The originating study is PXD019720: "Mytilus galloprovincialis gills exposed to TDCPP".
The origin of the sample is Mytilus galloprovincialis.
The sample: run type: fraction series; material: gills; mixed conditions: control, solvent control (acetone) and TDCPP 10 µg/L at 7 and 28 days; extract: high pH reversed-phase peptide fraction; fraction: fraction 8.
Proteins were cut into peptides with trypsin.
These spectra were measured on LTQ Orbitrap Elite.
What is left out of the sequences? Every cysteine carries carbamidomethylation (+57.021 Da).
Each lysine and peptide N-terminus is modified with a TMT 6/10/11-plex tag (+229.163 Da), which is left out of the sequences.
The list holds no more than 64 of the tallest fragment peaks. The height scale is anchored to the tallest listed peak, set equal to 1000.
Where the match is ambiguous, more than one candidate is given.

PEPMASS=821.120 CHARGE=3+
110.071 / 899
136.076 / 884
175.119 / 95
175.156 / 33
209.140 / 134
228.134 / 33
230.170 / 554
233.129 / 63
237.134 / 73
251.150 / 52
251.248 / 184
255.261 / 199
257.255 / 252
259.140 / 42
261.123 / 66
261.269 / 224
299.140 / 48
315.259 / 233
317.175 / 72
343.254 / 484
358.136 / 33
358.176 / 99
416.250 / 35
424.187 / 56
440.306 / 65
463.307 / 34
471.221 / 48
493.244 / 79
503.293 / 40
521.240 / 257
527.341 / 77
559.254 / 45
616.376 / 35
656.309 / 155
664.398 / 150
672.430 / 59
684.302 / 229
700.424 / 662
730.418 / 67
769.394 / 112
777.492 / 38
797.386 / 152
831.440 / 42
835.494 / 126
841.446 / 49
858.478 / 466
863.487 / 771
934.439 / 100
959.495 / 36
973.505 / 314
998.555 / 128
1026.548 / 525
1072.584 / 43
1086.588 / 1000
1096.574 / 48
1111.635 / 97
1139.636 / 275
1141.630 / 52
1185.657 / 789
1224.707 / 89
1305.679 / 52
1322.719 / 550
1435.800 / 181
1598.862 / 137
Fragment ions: [(175.12, "y1 +R"), (503.29, "y4 +NIT"), (616.38, "y5 +L"), (730.42, "y6 +N"), (858.48, "y7 +Q"), (973.51, "y8 +D"), (1086.59, "y9 +L"), (1185.66, "y10 +V"), (1322.72, "y11 +H"), (1435.80, "y12 +L"), (1598.86, "y13 +Y"), (343.25, "b1 +I"), (440.31, "b2 +P"), (700.42, "b4 +PY"), (863.49, "b5 +Y"), (1026.55, "b6 +Y"), (1139.64, "b7 +L"), (259.14, "y2-NH3"), (841.45, "y7-NH3"), (1305.68, "y11-NH3"), (315.26, "a1"), (672.43, "a4"), (835.49, "a5"), (998.56, "a6"), (1111.64, "a7"), (209.14, "internal HV-CO"), (228.13, "internal NL"), (233.13, "internal PY-CO"), (237.13, "internal HV"), (251.15, "internal LH"), (261.12, "internal PY"), (358.14, "internal DQN"), (358.18, "internal PPY"), (424.19, "internal PYY"), (471.22, "internal LDQN"), (521.24, "internal PPYY"), (684.30, "internal PPYYY"), (797.39, "internal PPYYYL"), (110.07, "imm H"), (136.08, "imm Y"), (230.17, "whole tag")]
Possible sequences:
* IPPYYYLHVLDQNLNITR 0.99
Modified residues: only the fixed ones
Chemical formula: C113[13C]4H178N27[15N]O30
Explained intensity: 84%
Bonds covered: 14 of 17
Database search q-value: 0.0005
Organism: Mytilus galloprovincialis
Neutral mass: 2460.338 Da
Residues the ladder does not order: P3-Y4, N15-T17